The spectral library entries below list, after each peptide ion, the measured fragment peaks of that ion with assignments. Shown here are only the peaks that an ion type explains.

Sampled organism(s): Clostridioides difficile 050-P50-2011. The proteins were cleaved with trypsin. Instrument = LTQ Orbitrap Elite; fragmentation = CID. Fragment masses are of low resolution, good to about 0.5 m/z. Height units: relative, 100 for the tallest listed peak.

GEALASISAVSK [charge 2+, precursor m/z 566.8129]
258.10 23 b3
404.33 16 y4
442.26 33 b5
473.89 21 y10++
491.39 25 y5
529.27 22 b6
557.68 100 prec-H2O++
604.51 24 y6
642.40 14 b7
691.48 53 y7
692.45 23 y7 isotope
729.49 20 b8
762.43 56 y8
763.46 22 y8 isotope
946.64 26 y10
Confidence: 0.99

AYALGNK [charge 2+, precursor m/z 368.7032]
136.02 8 imm Y
207.08 42 a2
235.06 37 b2
306.13 17 b3
318.23 15 y3
333.30 3 y6++
360.00 11 prec-H2O++
391.23 4 a4
419.26 7 b4
420.24 1 b4 isotope
431.29 21 y4
432.28 4 y4 isotope
476.30 1 b5
502.36 100 y5
503.34 21 y5 isotope
Confidence: 0.99